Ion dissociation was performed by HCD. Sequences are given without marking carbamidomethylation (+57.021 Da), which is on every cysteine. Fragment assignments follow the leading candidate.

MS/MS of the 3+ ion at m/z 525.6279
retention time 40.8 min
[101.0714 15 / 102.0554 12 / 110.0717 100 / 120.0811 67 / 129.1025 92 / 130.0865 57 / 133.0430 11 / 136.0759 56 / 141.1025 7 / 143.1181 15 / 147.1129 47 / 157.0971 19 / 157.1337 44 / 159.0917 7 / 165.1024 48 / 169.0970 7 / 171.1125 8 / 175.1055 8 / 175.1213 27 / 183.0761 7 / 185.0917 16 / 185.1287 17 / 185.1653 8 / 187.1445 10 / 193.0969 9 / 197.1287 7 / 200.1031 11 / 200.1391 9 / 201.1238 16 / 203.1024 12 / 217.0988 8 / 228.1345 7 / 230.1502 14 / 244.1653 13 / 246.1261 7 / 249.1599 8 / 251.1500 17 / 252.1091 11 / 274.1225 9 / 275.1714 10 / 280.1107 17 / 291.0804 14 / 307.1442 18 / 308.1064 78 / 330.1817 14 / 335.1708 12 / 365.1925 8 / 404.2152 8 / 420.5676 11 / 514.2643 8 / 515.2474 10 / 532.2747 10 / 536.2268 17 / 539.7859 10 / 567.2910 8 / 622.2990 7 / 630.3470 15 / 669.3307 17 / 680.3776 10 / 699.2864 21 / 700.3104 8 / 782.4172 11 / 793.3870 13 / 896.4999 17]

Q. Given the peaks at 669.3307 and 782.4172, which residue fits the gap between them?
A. Measured gap 113.0865 versus residue mass 113.0841: a match to leucine or isoleucine (L/I).

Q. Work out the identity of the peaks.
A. {"147.11": "y1 +K", "275.17": "y3 +GA", "404.22": "y4 +E", "532.27": "y5 +Q", "669.33": "y6 +H", "335.17": "y6²⁺", "782.42": "y7 +L", "630.35": "y11²⁺", "420.57": "y11³⁺", "203.10": "b2 +TT", "567.29": "b5 +LHN", "680.38": "b6 +L", "129.10": "y1-H2O", "130.09": "y1-NH3", "200.14": "y2-H2O", "201.12": "y2-NH3", "514.26": "y5-H2O", "515.25": "y5-NH3", "185.09": "b2-H2O", "175.11": "a2", "365.19": "int. LHN", "101.07": "immonium Q", "102.06": "immonium E", "110.07": "immonium H"}

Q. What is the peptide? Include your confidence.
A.
  TTLHNLLLHQEGAK	near certain, 99%